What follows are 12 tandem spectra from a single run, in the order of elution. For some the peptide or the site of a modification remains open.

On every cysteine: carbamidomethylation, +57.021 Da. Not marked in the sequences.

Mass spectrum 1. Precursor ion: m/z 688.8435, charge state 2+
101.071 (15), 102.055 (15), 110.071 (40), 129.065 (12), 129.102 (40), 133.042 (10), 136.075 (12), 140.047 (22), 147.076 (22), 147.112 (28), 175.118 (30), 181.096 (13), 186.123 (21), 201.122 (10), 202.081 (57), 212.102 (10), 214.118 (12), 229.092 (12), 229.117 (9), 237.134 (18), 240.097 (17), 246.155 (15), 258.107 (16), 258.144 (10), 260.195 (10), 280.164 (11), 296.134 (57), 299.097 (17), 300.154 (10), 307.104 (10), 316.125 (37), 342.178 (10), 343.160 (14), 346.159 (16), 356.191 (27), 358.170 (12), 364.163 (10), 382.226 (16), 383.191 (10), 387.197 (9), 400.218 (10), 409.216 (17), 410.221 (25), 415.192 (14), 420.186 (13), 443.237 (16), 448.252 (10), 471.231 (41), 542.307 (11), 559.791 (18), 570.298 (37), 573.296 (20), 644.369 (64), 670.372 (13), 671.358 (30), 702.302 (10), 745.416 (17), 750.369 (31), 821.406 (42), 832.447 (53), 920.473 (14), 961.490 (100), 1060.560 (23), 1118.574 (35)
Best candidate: EQPTVAGATSTASR selected as M+1 - moderate, 80%
Assignments:
* 175.118 = y1
* 750.369 = y8
* 821.406 = y9
* 920.473 = y10
* 1118.574 = y12
* 559.791 = y12++
* 258.107 = b2
* 240.097 = b2-H2O
* 102.055 = a1
* 101.071 = immonium Q

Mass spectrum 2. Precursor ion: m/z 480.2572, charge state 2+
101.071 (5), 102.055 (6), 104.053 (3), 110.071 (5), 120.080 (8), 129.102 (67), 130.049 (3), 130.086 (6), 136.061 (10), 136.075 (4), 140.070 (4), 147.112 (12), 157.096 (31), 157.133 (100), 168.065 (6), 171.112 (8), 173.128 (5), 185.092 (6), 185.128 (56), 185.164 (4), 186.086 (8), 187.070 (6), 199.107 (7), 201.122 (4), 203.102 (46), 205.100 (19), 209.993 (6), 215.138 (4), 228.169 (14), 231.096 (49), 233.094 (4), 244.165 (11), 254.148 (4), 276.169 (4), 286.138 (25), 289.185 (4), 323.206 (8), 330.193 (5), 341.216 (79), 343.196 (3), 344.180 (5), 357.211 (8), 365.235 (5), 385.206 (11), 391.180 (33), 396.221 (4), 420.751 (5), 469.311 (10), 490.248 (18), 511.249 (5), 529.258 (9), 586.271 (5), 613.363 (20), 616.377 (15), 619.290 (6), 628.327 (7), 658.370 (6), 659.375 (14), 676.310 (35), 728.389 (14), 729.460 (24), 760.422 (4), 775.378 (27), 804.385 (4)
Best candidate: AIVGEVKDE - very high, 99%
Backbone bonds with an ion: 5 of 8
Assignments:
* 391.180 = y3
* 490.248 = y4
* 619.290 = y5
* 676.310 = y6
* 775.378 = y7
* 185.128 = b2
* 341.216 = b4
* 130.049 = y1-H2O
* 323.206 = b4-H2O
* 157.133 = a2
* 286.138 = internal VGE
* 343.196 = internal VKD
* 357.211 = internal EVK
* 385.206 = internal VGEV
* 102.055 = immonium E

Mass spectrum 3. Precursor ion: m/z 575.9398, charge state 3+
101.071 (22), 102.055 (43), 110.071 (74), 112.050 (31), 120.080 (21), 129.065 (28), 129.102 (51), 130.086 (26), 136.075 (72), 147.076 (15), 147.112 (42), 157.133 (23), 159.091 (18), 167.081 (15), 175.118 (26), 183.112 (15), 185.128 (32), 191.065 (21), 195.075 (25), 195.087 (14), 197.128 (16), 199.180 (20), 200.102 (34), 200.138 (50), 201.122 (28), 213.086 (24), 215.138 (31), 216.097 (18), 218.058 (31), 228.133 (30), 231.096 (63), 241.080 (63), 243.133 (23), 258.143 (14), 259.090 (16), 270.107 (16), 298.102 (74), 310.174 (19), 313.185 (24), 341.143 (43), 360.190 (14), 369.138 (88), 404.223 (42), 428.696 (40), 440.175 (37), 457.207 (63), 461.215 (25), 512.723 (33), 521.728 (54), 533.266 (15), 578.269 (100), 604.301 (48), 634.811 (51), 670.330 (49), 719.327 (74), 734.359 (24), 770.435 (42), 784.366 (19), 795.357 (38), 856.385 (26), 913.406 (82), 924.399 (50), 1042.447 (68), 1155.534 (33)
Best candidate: EEGAALLEGHDAEAGTR - very high, 99%
Backbone bonds with an ion: 12 of 16
Assignments:
* 175.118 = y1
* 404.223 = y4
* 533.266 = y5
* 604.301 = y6
* 719.327 = y7
* 856.385 = y8
* 428.696 = y8++
* 913.406 = y9
* 457.207 = y9++
* 1042.447 = y10
* 521.728 = y10++
* 1155.534 = y11
* 578.269 = y11++
* 634.811 = y12++
* 670.330 = y13++
* 734.359 = y15++
* 259.090 = b2
* 512.723 = y10-H2O++
* 241.080 = b2-H2O
* 298.102 = b3-H2O
* 369.138 = b4-H2O
* 440.175 = b5-H2O
* 102.055 = a1
* 231.096 = a2
* 101.071 = internal GA-CO
* 129.065 = internal GA
* 157.133 = internal AL-CO
* 185.128 = internal AL
* 195.087 = internal GH
* 200.102 = internal GAA
* 215.138 = internal LE-CO
* 243.133 = internal LE
* 313.185 = internal GAAL
* 110.071 = immonium H

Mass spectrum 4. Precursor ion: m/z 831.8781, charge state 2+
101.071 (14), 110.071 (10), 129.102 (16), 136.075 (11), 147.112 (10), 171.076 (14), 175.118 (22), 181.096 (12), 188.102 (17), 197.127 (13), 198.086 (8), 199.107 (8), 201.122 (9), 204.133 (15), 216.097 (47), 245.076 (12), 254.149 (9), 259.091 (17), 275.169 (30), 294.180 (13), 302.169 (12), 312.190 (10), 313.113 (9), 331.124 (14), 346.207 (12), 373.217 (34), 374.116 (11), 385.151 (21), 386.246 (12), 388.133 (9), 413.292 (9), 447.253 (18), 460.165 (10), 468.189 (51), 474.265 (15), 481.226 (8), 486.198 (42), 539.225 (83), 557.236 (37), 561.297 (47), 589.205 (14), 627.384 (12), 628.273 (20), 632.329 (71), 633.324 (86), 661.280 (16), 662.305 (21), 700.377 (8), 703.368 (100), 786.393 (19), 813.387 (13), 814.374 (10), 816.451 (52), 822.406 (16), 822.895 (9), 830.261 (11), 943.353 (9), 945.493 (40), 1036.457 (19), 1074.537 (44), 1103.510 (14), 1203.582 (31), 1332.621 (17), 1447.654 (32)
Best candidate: NTDEEEEIAASTPTR - very high, 99%
Backbone bonds with an ion: 12 of 14
Assignments:
* 175.118 = y1
* 373.217 = y3
* 474.265 = y4
* 561.297 = y5
* 632.329 = y6
* 703.368 = y7
* 816.451 = y8
* 945.493 = y9
* 1074.537 = y10
* 1203.582 = y11
* 1332.621 = y12
* 1447.654 = y13
* 216.097 = b2
* 331.124 = b3
* 460.165 = b4
* 589.205 = b5
* 198.086 = b2-H2O
* 313.113 = b3-H2O
* 830.261 = b7-NH3
* 943.353 = b8-NH3
* 188.102 = a2
* 181.096 = internal TP-H2O
* 199.107 = internal TP
* 245.076 = internal DE
* 259.091 = internal EE
* 374.116 = internal DEE
* 388.133 = internal EEE

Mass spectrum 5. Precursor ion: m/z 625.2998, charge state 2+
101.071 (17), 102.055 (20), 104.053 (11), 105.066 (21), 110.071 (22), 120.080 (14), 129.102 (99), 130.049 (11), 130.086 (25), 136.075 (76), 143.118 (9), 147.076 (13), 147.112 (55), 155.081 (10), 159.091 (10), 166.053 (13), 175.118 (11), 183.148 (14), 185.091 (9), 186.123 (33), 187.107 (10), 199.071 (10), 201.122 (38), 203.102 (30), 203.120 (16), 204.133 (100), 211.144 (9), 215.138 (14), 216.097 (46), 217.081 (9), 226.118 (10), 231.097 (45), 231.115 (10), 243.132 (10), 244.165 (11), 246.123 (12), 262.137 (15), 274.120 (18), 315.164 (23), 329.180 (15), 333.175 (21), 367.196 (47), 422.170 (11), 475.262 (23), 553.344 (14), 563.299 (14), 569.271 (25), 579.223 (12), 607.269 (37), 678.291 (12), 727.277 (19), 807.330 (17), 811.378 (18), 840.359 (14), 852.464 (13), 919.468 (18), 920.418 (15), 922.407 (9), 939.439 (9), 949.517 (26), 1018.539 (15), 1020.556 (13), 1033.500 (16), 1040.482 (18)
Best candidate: SQLLEVSDDDK selected as M+1 - very high, 99%
Backbone bonds with an ion: 7 of 10
Assignments:
* 147.112 = y1
* 262.137 = y2
* 579.223 = y5
* 678.291 = y6
* 807.330 = y7
* 920.418 = y8
* 1033.500 = y9
* 216.097 = b2
* 329.180 = b3
* 129.102 = y1-H2O
* 130.086 = y1-NH3
* 199.071 = b2-NH3
* 101.071 = immonium Q
* 102.055 = immonium E

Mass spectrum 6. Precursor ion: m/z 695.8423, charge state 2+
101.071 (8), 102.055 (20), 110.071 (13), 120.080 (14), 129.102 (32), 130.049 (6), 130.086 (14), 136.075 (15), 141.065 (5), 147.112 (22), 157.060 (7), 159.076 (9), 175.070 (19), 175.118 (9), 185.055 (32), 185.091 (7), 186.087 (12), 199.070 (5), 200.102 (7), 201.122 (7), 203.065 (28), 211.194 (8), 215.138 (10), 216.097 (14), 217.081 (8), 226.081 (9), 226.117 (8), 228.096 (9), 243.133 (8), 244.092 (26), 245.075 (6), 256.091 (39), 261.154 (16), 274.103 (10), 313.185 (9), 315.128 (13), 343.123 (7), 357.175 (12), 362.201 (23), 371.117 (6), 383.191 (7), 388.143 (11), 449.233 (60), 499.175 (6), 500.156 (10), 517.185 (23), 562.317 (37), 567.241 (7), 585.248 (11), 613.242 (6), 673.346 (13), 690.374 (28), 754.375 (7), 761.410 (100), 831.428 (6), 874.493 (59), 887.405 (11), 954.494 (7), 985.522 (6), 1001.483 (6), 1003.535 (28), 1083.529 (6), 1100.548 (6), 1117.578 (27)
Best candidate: no confident match

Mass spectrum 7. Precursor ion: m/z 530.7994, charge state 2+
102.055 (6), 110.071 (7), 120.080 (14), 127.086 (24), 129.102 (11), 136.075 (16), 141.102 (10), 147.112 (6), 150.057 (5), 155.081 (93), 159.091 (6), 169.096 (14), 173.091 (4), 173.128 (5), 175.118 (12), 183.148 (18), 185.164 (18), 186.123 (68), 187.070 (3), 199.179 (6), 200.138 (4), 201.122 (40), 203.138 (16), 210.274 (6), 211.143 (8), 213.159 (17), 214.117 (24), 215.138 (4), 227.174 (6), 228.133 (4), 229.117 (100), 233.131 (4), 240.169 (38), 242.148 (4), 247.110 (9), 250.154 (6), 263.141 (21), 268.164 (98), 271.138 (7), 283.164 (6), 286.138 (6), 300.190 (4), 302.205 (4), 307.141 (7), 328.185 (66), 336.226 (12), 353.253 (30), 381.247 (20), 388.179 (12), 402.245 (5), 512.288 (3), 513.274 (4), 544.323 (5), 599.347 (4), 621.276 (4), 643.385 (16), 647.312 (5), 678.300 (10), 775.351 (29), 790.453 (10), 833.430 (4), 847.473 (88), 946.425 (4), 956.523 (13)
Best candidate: NVGFIQLNR - very high, 98%
Backbone bonds with an ion: 5 of 8
Assignments:
* 175.118 = y1
* 402.245 = y3
* 643.385 = y5
* 790.453 = y6
* 847.473 = y7
* 214.117 = b2
* 271.138 = b3
* 512.288 = y4-H2O
* 513.274 = b5-H2O
* 186.123 = a2
* 120.080 = immonium F

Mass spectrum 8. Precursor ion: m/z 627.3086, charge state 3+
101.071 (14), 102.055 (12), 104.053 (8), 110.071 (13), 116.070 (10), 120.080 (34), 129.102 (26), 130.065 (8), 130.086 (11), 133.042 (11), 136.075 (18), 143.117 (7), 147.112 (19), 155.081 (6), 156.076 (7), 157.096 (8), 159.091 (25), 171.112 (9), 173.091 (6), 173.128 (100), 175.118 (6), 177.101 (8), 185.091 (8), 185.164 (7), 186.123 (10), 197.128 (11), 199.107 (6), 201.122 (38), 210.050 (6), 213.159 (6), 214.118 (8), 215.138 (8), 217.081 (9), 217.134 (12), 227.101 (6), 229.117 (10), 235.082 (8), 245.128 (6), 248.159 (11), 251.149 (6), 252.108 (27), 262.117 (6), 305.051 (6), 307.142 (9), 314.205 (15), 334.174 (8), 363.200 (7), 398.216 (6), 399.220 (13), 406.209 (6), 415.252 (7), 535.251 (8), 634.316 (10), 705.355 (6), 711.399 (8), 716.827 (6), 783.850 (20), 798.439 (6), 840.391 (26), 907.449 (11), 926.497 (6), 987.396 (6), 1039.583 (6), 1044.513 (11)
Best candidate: TVLGCTGFHGDCLTLTK - high, 90%
Backbone bonds with an ion: 6 of 16
Assignments:
* 147.112 = y1
* 248.159 = y2
* 907.449 = y8
* 1044.513 = y9
* 783.850 = y14++
* 840.391 = y15++
* 201.122 = b2
* 314.205 = b3
* 129.102 = y1-H2O
* 130.086 = y1-NH3
* 116.070 = y2-NH3++
* 173.128 = a2
* 143.117 = internal LG-CO
* 171.112 = internal LG
* 185.164 = internal VL-CO
* 197.128 = internal LT-H2O
* 213.159 = internal VL
* 215.138 = internal LT
* 110.071 = immonium H
* 120.080 = immonium F
* 133.042 = immonium C(cam)

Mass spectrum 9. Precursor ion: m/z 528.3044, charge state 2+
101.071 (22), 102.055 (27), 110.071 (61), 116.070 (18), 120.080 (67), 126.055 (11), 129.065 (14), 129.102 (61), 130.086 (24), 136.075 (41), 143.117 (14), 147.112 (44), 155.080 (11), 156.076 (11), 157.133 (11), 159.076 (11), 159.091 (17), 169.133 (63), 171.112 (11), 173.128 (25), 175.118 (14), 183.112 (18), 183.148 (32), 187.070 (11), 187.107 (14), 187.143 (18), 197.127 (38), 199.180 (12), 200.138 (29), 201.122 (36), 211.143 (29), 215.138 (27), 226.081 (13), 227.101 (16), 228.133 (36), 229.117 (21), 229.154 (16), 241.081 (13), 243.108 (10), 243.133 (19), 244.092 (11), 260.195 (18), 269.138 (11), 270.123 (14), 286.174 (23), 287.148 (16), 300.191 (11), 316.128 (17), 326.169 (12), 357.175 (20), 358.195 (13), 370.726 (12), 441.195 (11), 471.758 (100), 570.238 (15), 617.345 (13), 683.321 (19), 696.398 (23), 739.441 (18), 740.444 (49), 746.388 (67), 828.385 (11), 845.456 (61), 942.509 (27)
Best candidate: LPVEDELLK - very high, 99%
Backbone bonds with an ion: 7 of 8
Assignments:
* 147.112 = y1
* 260.195 = y2
* 617.345 = y5
* 746.388 = y6
* 845.456 = y7
* 942.509 = y8
* 471.758 = y8++
* 211.143 = b2
* 683.321 = b6
* 129.102 = y1-H2O
* 130.086 = y1-NH3
* 183.148 = a2
* 326.169 = internal PVE
* 441.195 = internal PVED
* 570.238 = internal PVEDE
* 102.055 = immonium E

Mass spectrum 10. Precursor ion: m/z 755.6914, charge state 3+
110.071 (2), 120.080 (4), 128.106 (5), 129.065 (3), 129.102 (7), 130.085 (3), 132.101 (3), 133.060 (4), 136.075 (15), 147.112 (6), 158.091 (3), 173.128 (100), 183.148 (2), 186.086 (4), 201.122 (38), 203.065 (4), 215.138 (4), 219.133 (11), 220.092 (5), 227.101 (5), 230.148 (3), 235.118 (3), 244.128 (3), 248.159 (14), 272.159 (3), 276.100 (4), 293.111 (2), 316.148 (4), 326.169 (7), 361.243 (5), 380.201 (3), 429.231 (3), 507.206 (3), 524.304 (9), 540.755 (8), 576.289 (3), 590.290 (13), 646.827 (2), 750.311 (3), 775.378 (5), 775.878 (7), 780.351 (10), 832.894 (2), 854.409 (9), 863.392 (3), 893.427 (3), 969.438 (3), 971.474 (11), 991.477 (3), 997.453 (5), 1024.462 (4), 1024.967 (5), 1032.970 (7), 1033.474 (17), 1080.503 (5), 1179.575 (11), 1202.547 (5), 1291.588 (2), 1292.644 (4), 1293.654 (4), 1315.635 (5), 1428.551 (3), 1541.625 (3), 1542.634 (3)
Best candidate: SIAGGTDNPHIDDDYGIYITK - high, 90%
Backbone bonds with an ion: 9 of 20
Assignments:
* 147.112 = y1
* 248.159 = y2
* 361.243 = y3
* 524.304 = y4
* 1202.547 = y10
* 1315.635 = y11
* 775.378 = y13++
* 997.453 = y18++
* 1032.970 = y19++
* 201.122 = b2
* 272.159 = b3
* 129.102 = y1-H2O
* 130.085 = y1-NH3
* 230.148 = y2-H2O
* 1024.462 = y19-NH3++
* 1080.503 = y20-H2O++
* 173.128 = a2
* 129.065 = internal AG
* 186.086 = internal AGG
* 215.138 = internal IT
* 235.118 = internal PH
* 110.071 = immonium H
* 136.075 = immonium Y
* 775.878 = y13++ M+1
* 1024.967 = y19-NH3++ M+1

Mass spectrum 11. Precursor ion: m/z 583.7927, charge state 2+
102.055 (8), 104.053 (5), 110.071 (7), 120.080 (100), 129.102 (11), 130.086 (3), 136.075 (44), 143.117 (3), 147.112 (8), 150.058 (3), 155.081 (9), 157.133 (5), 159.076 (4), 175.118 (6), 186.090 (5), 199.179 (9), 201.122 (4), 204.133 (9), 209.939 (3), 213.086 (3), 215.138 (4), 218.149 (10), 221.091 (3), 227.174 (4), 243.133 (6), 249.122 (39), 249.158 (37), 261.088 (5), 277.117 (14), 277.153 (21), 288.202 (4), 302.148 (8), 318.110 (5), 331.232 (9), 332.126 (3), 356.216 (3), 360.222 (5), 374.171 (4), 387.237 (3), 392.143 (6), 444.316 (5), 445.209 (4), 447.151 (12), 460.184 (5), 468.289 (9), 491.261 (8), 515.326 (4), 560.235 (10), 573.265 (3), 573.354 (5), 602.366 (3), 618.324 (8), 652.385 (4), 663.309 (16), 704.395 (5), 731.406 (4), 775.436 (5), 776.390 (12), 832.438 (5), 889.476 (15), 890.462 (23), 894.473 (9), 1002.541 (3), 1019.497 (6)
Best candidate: FEDAMELIAK - very high, 99%
Backbone bonds with an ion: 9 of 9
Assignments:
* 147.112 = y1
* 218.149 = y2
* 331.232 = y3
* 444.316 = y4
* 573.354 = y5
* 704.395 = y6
* 775.436 = y7
* 890.462 = y8
* 1019.497 = y9
* 277.117 = b2
* 392.143 = b3
* 129.102 = y1-H2O
* 130.086 = y1-NH3
* 201.122 = y2-NH3
* 249.122 = a2
* 318.110 = internal DAM
* 332.126 = internal AME
* 356.216 = internal ELI
* 374.171 = internal MEL
* 445.209 = internal AMEL
* 447.151 = internal EDAM
* 102.055 = immonium E
* 104.053 = immonium M
* 120.080 = immonium F

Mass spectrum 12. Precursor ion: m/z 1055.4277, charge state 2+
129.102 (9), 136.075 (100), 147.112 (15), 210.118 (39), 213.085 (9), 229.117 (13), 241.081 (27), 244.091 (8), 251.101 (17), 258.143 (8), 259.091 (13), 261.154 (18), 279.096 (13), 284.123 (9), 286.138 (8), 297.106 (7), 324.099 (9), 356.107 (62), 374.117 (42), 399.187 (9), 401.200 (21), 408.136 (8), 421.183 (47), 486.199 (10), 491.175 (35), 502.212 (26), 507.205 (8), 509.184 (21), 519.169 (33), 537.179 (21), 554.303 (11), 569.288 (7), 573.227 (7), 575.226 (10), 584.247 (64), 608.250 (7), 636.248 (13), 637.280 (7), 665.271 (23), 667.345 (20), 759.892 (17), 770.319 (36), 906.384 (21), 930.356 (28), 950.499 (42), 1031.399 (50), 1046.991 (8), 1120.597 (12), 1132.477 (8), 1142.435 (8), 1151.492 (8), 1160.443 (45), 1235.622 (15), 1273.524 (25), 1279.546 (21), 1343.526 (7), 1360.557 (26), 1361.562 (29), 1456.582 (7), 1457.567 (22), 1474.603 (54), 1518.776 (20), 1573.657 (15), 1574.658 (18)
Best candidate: EEDYVNSLETCWYCNK - very high, 99%
Backbone bonds with an ion: 14 of 15
Assignments:
* 147.112 = y1
* 261.154 = y2
* 421.183 = y3
* 584.247 = y4
* 770.319 = y5
* 930.356 = y6
* 1031.399 = y7
* 1160.443 = y8
* 1273.524 = y9
* 1360.557 = y10
* 1474.603 = y11
* 1573.657 = y12
* 259.091 = b2
* 374.117 = b3
* 537.179 = b4
* 636.248 = b5
* 129.102 = y1-H2O
* 1142.435 = y8-H2O
* 1343.526 = y10-NH3
* 1456.582 = y11-H2O
* 1457.567 = y11-NH3
* 241.081 = b2-H2O
* 356.107 = b3-H2O
* 519.169 = b4-H2O
* 509.184 = a4
* 608.250 = a5
* 251.101 = internal DY-CO
* 279.096 = internal DY
* 324.099 = internal YC
* 408.136 = internal EDY
* 507.205 = internal EDYV
* 136.075 = immonium Y
* 1361.562 = y10 M+1
* 1574.658 = y12 M+1

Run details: Taxonomy: Actinia fragacea. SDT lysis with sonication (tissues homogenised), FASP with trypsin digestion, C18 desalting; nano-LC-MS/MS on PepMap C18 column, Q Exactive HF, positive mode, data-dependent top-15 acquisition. Sample details: extract: SDT buffer protein extract, trypsin digest. enzyme=trypsin. Run on Q Exactive HF.